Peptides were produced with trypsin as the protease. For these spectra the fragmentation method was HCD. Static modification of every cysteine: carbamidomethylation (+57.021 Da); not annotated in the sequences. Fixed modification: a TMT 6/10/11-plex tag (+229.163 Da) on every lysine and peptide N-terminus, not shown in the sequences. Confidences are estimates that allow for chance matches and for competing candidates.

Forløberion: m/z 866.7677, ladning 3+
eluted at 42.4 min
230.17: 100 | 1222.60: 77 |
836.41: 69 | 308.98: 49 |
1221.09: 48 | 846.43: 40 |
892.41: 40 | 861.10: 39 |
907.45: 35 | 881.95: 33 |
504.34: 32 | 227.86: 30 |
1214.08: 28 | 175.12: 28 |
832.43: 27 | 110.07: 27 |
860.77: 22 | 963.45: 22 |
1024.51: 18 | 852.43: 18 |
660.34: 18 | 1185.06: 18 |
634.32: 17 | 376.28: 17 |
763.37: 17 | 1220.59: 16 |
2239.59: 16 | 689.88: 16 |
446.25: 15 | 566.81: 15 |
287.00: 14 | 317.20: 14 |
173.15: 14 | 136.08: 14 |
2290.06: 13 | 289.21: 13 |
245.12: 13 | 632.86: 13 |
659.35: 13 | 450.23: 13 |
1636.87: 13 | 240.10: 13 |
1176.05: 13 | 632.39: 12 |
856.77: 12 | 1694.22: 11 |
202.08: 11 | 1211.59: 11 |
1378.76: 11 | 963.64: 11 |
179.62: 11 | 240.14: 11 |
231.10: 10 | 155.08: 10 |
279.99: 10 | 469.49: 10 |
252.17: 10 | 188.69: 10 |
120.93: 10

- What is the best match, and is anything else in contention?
  SESTEEAQENKAPTSTSTSR 0.99

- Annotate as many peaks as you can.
  y1 = 175.12, cleaved tag = 230.17, y2-NH3 = 245.12, a1 = 289.21, b1 = 317.20, b2 = 446.25, y4 = 450.23, y10++ = 632.86, b4 = 634.32, y11++ = 689.88, b5 = 763.37, y8 = 836.41, b11++ = 846.43, p-H2O+++ = 860.77, p-NH3+++ = 861.10, b12++ = 881.95, b6 = 892.41, y9 = 907.45, b7 = 963.45, b15++ = 1024.51, y11 = 1378.76

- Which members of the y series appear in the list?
  y1, y4, y8, y9, y10 and y11.